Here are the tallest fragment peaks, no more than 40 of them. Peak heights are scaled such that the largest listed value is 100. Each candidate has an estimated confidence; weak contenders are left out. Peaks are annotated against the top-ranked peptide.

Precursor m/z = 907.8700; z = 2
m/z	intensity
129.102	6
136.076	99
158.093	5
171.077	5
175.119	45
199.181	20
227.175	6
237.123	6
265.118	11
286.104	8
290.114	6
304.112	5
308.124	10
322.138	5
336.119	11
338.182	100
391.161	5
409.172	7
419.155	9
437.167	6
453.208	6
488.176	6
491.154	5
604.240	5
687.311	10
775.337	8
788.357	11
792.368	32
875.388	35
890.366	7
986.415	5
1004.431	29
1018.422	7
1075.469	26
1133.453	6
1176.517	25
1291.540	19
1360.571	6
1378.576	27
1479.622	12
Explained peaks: y1 = 175.119 | y2 = 338.182 | y3 = 453.208 | y5 = 687.311 | y6 = 788.357 | y7 = 875.388 | y8 = 1004.431 | y9 = 1075.469 | y10 = 1176.517 | y11 = 1291.540 | y12 = 1378.576 | y13 = 1479.622 | b3 = 336.119 | b4 = 437.167 | y1-17 = 158.093 | y8-18 = 986.415 | y12-18 = 1360.571 | b4-18 = 419.155 | a3 = 308.124 | a4 = 409.172 | int(YT-28) = 237.123 | int(YT) = 265.118 | int(TSD-18) = 286.104 | int(TSD) = 304.112 | int(GYT) = 322.138 | imm. Y = 136.076
Sequence: DGYTSDTAESTSFDYR (99%)
Modifications: none | Formula: C76H107N19O33 | Precursor neutral mass: 1813.725 Da | Order not fixed by the main ion series: D1-Y3, S12-F13

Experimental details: Organisms in this study: Spodoptera frugiperda and Trichoplusia ni. Recorded for this sample: strain: Sf21; material: cells; extract: tryptic peptides, high pH reversed-phase prefractionated; method: MaxQuant Andromeda peak list, HCD FTMS. The protease used was trypsin. Note that fragments of known charge are reported as if singly charged.